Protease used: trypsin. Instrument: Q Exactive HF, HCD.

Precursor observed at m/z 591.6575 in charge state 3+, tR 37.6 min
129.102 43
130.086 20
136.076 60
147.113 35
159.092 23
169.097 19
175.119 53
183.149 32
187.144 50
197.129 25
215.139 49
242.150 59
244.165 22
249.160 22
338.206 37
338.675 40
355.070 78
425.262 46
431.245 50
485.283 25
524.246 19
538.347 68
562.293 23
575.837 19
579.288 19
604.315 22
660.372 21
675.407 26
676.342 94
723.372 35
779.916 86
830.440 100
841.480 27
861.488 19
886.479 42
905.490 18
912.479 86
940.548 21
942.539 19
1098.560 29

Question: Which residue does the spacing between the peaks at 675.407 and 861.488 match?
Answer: The gap comes to 186.081. The residue that fits is tryptophan (W), residue mass 186.079.

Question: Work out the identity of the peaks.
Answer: 175.119 = y(1), 425.262 = y(3), 538.347 = y(4), 675.407 = y(5), 338.206 = y(5)^2+, 861.488 = y(6), 431.245 = y(6)^2+, 723.372 = y(11)^2+, 779.916 = y(12)^2+, 830.440 = y(13)^2+, 215.139 = b(2), 912.479 = b(8), 1098.560 = b(9), 197.129 = b(2)-H2O, 187.144 = a(2), 159.092 = W immonium

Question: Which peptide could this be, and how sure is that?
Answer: LTITRPDDWHLHLR
Posterior probability: 0.99

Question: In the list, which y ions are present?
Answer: y1, y3, y4, y5, y6, y11, y12 and y13.

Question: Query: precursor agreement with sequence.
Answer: Calc. m/z 591.6567, error +1.4 ppm.